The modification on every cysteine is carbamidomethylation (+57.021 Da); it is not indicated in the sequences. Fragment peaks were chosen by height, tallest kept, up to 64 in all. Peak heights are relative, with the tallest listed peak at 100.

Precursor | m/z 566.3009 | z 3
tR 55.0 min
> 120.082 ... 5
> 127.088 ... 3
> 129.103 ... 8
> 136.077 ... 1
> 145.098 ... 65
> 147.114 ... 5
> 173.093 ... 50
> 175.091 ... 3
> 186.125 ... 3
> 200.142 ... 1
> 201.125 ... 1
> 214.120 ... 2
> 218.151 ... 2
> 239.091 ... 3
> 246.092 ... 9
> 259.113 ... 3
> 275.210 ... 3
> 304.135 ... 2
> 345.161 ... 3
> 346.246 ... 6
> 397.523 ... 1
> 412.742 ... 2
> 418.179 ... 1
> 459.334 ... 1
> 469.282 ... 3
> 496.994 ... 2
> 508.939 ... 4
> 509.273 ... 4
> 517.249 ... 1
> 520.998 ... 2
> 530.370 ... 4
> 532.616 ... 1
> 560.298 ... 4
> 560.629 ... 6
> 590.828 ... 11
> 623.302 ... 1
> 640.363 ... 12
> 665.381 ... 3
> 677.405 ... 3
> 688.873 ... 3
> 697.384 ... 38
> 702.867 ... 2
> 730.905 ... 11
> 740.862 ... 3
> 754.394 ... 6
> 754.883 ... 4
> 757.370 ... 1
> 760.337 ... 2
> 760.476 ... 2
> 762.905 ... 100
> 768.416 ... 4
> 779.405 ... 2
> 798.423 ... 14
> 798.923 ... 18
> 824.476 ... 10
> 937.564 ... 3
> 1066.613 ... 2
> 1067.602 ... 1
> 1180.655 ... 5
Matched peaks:
y1 +K	147.114
y2 +K	275.210
y3 +A	346.246
y4 +I	459.334
y5 +A	530.370
y6 +M[Oxidation]	677.405
y7 +F	824.476
y7++	412.742
y8 +I	937.564
y8++	469.282
y9 +E	1066.613
y10 +N	1180.655
y10++	590.828
y11++ +V	640.363
y12++ +N	697.384
y13++ +M	762.905
y13+++	508.939
y14++ +A	798.423
y14+++	532.616
b2 +TA	173.093
b3 +M	304.135
b4 +N	418.179
b5 +V	517.249
b7 +NE	760.337
y1-H2O	129.103
y7-CH4SO	760.476
y12-CH4SO++	665.381
y12-NH3++	688.873
y13-CH4SO++	730.905
y13-NH3++	754.394
a2	145.098
parent-H2O+++	560.298
parent-NH3+++	560.629
int(NV-CO)	186.125
int(AK)	200.142
int(NV)	214.120
int(MN)	246.092
int(MNV)	345.161
imm F	120.082
y13+++ isotope	509.273
y14++ isotope	798.923
Potential peptides:
  TAMNVNEIFM[Oxidation]AIAKK: near certain, 99%
Intensity explained: 91%
Cleavages seen: 14 of 14
Protein: Ras-related protein Rab-5C (RAB5C, P51148)
Position in protein: 167-181
Taxon: Homo sapiens
Order taken from the database: none

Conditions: The analysed material came from Homo sapiens. The protein sample was treated with trypsin for digestion. The data were collected using HCD fragmentation.